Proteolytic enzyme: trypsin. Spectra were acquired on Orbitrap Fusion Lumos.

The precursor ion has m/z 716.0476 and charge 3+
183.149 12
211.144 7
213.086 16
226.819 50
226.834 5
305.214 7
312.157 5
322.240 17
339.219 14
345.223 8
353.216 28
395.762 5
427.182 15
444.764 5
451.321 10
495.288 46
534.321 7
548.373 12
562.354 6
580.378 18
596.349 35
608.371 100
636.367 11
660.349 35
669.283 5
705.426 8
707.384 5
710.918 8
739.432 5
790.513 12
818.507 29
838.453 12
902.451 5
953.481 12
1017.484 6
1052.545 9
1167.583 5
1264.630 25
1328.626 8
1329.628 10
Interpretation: (tmtpro)-W(kyn)IPIPDVDNQPAM(ox)GLR
How sure: fairly confident, 85%
Other candidates: -
Modifications: a TMTpro tag on the N-terminus, oxidation to kynurenine on W1 and oxidation on M13
Molecular formula: C89[13C]7H153N23[15N]2O28S
Precursor error: -0.2 ppm
Share of listed intensity explained: 69%
Cleavages seen: 8 of 15
Protein: Transporter (Bd1738, Q6MM98)
Organism: Bdellovibrio bacteriovorus
Neutral mass: 2145.121 Da
Order not fixed by the main ion series: P5-V7, N9-Q10, P11-M13, G14-R16
Fragment ions: 608.371 b2, 495.288 b1, 660.349 y6, 596.349 y6-CH4SO, 818.507 b4, 1264.630 y12-CH4SO, 580.378 a2, 213.086 PD internal, 427.182 PDVD internal, 183.149 IP-CO internal, 838.453 y8-CH4SO, 790.513 a4, 953.481 y9-CH4SO, 1329.628 y12 M+1, 1052.545 y10-CH4SO, 1328.626 y12, 345.223 y3, 705.426 b3, 305.214 intact tag, 211.144 IP internal, 1017.484 y9, 312.157 PDV internal, 669.283 PDVDNQ internal, 902.451 y8